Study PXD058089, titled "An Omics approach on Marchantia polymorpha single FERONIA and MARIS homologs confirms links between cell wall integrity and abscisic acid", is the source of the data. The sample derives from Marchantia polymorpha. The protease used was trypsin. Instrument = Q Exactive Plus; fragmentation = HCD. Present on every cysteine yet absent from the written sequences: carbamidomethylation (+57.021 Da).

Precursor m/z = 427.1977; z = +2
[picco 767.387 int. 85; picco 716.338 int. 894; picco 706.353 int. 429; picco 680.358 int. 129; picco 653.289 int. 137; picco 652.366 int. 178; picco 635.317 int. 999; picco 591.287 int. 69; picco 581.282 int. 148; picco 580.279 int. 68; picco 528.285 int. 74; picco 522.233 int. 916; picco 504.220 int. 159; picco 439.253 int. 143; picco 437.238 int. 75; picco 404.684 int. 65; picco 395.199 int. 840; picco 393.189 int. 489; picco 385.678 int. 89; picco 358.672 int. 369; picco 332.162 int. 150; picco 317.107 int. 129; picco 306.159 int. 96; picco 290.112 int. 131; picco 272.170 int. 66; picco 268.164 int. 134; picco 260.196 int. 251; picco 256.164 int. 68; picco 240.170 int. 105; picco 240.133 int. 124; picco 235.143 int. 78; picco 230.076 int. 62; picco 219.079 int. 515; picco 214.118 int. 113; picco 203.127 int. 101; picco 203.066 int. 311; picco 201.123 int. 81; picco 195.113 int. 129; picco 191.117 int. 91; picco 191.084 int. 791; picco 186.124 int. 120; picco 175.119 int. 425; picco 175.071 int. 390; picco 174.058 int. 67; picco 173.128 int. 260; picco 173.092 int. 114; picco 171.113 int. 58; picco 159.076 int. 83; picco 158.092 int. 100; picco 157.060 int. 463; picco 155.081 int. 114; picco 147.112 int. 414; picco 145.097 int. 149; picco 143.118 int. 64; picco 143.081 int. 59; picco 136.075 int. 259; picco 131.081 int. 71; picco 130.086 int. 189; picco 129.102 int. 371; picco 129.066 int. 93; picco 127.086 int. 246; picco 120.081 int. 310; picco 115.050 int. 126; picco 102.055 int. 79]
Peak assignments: y1 = 175.12, y2 = 306.16, y3 = 393.19, y4 = 522.23, y5 = 635.32, y6 = 706.35, b2 = 219.08, b3 = 332.16, y1-NH3 = 158.09, y4-H2O = 504.22, b2-CH4SO = 155.08, b3-CH4SO = 268.16, a2 = 191.08, parent-CH4SO^2 = 395.20, Imm-E = 102.06
Proposed peptides:
- M[+15.9949]ALESMR (0.99)
Chemical formula: C33H60N10O12S2 | Calculated monoisotopic mass: 852.3834 Da | Precursor error: -2.9 ppm | Backbone bonds with an ion: 6 of 6 | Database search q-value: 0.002 | Observed mass: 852.381 Da